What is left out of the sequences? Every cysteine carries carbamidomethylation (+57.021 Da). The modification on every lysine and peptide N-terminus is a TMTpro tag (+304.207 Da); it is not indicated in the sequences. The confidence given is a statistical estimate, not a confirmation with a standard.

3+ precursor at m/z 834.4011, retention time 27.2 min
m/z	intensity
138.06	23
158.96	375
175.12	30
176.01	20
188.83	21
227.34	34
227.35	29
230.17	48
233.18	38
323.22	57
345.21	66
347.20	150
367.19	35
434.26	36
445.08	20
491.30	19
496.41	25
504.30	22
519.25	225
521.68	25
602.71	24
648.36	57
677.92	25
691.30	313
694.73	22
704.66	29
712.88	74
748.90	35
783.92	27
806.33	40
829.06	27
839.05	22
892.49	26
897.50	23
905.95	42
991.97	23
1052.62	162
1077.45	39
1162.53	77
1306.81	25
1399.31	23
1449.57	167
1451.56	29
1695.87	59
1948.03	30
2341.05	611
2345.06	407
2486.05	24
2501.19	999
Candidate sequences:
- EKADGGEEAAEDGDGDATR (confidence 99%)
Mods: only the fixed ones | Formula: C88[13C]14H163N25[15N]4O43 | Calculated mass: 2500.1811 Da | Share of listed intensity explained: 51% | Bond coverage: 10 of 18 | Protein: H/ACA ribonucleoprotein complex subunit DKC1 (Dkc1, P40615) | Precursor neutral mass: 2500.181 Da | Order taken from the database: K2-D4, G5-E7, G13-D14, G15-D16, A17-T18
Ions assigned:
175.12	y1
347.20	y3
434.26	b1
519.25	y5
648.36	b7++
691.30	y7
712.88	b8++
783.92	b10++
806.33	y8
905.95	b12++
991.97	b14++
1052.62	b4
1077.45	y11
1449.57	y15
1695.87	b11
2501.19	precursor

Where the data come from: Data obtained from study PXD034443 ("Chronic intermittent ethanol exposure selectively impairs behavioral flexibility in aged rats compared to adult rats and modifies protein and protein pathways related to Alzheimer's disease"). The sample originates from Rattus norvegicus. Recorded for this sample: material: hippocampus; time: aged (70 weeks old at start); tmt mix: ethanol gavage and water gavage rats; fraction: 7. Proteins were digested with trypsin. Instrument = Q Exactive HF.